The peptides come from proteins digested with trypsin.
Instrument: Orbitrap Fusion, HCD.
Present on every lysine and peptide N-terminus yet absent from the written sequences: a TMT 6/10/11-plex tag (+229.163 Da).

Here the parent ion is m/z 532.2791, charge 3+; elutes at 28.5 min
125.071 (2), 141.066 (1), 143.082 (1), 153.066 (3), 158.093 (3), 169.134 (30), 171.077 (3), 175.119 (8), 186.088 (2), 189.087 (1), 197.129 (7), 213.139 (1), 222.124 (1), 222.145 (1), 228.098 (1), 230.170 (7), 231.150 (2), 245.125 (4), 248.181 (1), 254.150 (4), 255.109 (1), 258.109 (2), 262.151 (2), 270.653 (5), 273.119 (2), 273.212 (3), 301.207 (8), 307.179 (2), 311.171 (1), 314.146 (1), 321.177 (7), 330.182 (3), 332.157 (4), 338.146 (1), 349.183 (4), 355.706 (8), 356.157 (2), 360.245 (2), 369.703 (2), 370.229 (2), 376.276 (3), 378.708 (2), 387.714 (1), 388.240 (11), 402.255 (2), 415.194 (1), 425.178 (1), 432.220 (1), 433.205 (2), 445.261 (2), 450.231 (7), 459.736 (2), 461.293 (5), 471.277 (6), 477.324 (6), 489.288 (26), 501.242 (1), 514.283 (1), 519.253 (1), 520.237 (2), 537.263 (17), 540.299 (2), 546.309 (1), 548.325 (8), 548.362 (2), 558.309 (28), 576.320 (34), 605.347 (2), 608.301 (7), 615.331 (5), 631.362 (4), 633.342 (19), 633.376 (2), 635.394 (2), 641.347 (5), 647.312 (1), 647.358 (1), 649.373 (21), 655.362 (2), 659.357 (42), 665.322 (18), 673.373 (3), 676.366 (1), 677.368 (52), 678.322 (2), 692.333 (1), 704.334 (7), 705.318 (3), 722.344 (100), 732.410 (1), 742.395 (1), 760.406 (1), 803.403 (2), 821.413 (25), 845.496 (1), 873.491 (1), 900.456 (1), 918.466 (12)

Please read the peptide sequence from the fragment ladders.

The precursor m/z of 532.2791 at charge 3+ translates to a neutral mass of 1593.815 Da.

The y series goes from the C-terminus, and its starting value is water plus a proton (19.018):
y1 175.119: +156.101 = R
y2 262.151: +87.032 = S
y3 349.183: +87.032 = S
y4 450.231: +101.048 = T
y5 537.263: +87.032 = S
y6 608.301: +71.038 = A
y7 665.322: +57.021 = G
y8 722.344: +57.022 = G
y9 821.413: +99.069 = V
y10 918.466: +97.053 = P
What is left from the last y ion to MH+: 676.36 = residues not identified by this step

b ions: N-terminus first, starting mass one proton (1.007):
b1 301.207: +300.200 = A with the terminal +229.16
b2 388.240: +87.033 = S
b3 489.288: +101.048 = T
b4 576.320: +87.032 = S
b5 677.368: +101.048 = T
b7 873.491: +196.123 = maybe P + V; order not shown

ASTSTPVGGASTSSR matches; calculated mass 1593.816 Da.

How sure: confident
Peak annotations:
y1-NH3	158.093
PV-CO internal	169.134
ST-H2O internal	171.077
y1	175.119
GGA internal	186.088
ST internal	189.087
PV internal	197.129
tag ion	230.170
y2-NH3	245.125
PVG internal	254.150
y2	262.151
GGAS internal	273.119
a1	273.212
b1	301.207
PVGG internal	311.171
y3-NH3	332.157
y3	349.183
a2	360.245
b2-H2O	370.229
b2	388.240
y4-H2O	432.220
y4-NH3	433.205
y4	450.231
y10²⁺	459.736
a3	461.293
b3-H2O	471.277
b3	489.288
y5-H2O	519.253
y5-NH3	520.237
y5	537.263
a4	548.325
b4-H2O	558.309
b4	576.320
y6	608.301
y7-H2O	647.312
a5	649.373
b5-H2O	659.357
y7	665.322
b5	677.368
y8-H2O	704.334
y8-NH3	705.318
y8	722.344
y9-H2O	803.403
y9	821.413
a7	845.496
b7	873.491
y10-H2O	900.456
y10	918.466